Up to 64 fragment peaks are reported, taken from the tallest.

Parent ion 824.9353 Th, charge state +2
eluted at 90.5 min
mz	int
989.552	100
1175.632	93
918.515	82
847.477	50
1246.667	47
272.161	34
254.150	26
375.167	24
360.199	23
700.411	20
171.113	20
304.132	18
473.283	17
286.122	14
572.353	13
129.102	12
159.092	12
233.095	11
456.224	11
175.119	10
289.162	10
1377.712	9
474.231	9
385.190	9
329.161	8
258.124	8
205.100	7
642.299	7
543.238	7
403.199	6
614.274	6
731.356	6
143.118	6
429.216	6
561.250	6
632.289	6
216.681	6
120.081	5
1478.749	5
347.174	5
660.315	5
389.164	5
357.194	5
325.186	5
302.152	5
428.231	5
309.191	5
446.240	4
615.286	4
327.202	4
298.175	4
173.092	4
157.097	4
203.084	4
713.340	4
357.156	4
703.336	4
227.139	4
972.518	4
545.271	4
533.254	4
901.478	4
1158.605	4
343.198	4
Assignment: VATMAWAAFQVLANR - high, 99%
Modifications: none; Theoretical neutral mass: 1647.8555 Da; Precursor error: +0.3 ppm; Bond coverage: 13 of 14; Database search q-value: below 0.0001; From protein: HECT domain E3 ubiquitin protein ligase 4 (Hectd4, E9Q2E4); Location: 1742-1756; Precursor neutral mass: 1647.856 Da; Order not fixed by the main ion series: V1-A2
Annotation:
989.552 → y9
1175.632 → y10
918.515 → y8
847.477 → y7
1246.667 → y11
272.161 → b3
254.150 → b3-H2O
375.167 → internal-ATMA
360.199 → y3
700.411 → y6
171.113 → b2
304.132 → internal-ATM
473.283 → y4
286.122 → internal-ATM-H2O
572.353 → y5
159.092 → imm. W
233.095 → internal-TM
456.224 → b5-H2O
175.119 → y1
289.162 → y2
1377.712 → y12
474.231 → b5
385.190 → b4-H2O
329.161 → internal-AWA
258.124 → internal-AW
205.100 → internal-TM-CO
642.299 → b6-H2O
403.199 → b4
731.356 → b7
143.118 → a2
120.081 → imm. F
1478.749 → y13
347.174 → internal-AFQ
660.315 → b6
389.164 → internal-MAW
446.240 → a5
173.092 → internal-AT
203.084 → internal-MA
713.340 → b7-H2O
972.518 → y9-NH3
901.478 → y8-NH3
1158.605 → y10-NH3

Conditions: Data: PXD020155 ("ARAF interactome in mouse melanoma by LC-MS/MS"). The specimen is from Mus musculus. Experimental condition: strain: NRAS-mutated mouse melanoma cells; material: cultured melanoma cells; medium: HAM F-12 with 10% fetal bovine serum; extract: anti-ARAF immunoprecipitation, on-bead tryptic digest. Protein cleavage by trypsin. Instrument used: Q Exactive HF-X. Fragmentation used: HCD.